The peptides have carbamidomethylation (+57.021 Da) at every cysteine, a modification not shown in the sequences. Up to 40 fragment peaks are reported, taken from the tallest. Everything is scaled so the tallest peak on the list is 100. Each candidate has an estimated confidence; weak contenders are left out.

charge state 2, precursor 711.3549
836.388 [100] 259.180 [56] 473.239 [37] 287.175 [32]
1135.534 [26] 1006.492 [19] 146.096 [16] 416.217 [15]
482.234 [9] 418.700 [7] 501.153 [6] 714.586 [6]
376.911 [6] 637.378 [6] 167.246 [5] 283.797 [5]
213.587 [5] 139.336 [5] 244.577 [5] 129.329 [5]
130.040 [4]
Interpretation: [Delta:H(2)C(2)]-IFEGIPQESYGR
Match probability: 40%
Next best: something else [60%]
Precursor neutral mass: 1420.695 Da
Assignments:
- 836.388: y7
- 259.180: a2
- 473.239: b4
- 287.175: b2
- 1135.534: y10
- 1006.492: y9
- 416.217: b3
- 482.234: y4
- 418.700: y7++

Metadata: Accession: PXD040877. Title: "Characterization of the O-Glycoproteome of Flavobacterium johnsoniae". The sample was taken from Flavobacterium johnsoniae UW101. Conditions of this sample: strain: UW101; extract: SDS-PAGE gel bands, trypsin digest. Digestion of the proteins employed trypsin. Analysis was carried out on Orbitrap Fusion Lumos.